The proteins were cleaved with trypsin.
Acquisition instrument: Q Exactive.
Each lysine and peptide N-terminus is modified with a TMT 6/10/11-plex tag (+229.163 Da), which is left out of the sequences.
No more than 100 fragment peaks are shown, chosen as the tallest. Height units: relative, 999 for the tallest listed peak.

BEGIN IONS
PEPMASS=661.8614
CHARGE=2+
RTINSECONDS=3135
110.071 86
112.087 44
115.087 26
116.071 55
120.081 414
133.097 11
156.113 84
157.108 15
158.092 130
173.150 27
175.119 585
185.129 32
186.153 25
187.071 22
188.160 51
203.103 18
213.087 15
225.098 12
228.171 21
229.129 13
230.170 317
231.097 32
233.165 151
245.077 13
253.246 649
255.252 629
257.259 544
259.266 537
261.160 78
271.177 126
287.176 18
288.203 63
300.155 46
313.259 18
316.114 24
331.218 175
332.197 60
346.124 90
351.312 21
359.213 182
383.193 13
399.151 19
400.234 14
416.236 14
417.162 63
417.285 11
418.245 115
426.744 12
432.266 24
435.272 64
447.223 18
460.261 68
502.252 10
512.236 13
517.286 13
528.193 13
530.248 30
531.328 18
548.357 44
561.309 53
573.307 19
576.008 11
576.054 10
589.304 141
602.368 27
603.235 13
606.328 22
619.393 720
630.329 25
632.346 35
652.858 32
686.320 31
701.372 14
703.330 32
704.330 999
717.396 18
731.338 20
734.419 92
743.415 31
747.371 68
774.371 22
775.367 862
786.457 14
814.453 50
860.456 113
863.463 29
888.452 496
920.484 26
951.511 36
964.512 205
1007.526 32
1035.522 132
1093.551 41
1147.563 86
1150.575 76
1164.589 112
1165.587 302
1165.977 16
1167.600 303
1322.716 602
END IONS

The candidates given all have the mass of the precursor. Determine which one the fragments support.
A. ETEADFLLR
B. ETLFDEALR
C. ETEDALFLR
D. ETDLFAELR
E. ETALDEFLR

ETEDALFLR, choice C.

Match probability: 99%
Peak labels: 704.330 [b4]; 775.367 [b5]; 619.393 [y5]; 1322.716 [prec]; 175.119 [y1]; 888.452 [b6]; 120.081 [immonium F]; 230.170 [whole tag]; 964.512 [y8]; 359.213 [b1]; 331.218 [a1]; 233.165 [internal-LF-CO]; 589.304 [b3]; 1035.522 [b7]; 158.092 [y1-NH3]; 271.177 [y2-NH3]; 418.245 [y3-NH3]; 860.456 [a6]; 734.419 [y6]; 346.124 [internal-TED]; 261.160 [internal-LF]; 747.371 [a5]; 460.261 [b2]; 435.272 [y3]; 288.203 [y2]; 417.162 [internal-TEDA]; 332.197 [internal-ALF]; 561.309 [a3]; 300.155 [internal-DAL]; 548.357 [y4]; 112.087 [immonium R-NH3]; 231.097 [internal-TE]; 1007.526 [a7]; 185.129 [internal-AL]; 652.858 [prec-H2O^2]; 686.320 [b4-H2O]; 863.463 [y7]; 602.368 [y5-NH3]; 432.266 [a2]; 316.114 [internal-EDA]; 187.071 [internal-DA]; 203.103 [internal-TE-CO]; 447.223 [internal-DALF]; 717.396 [y6-NH3]; 531.328 [y4-NH3]; 213.087 [internal-TE-H2O]; 157.108 [y1-H2O]; 245.077 [internal-ED]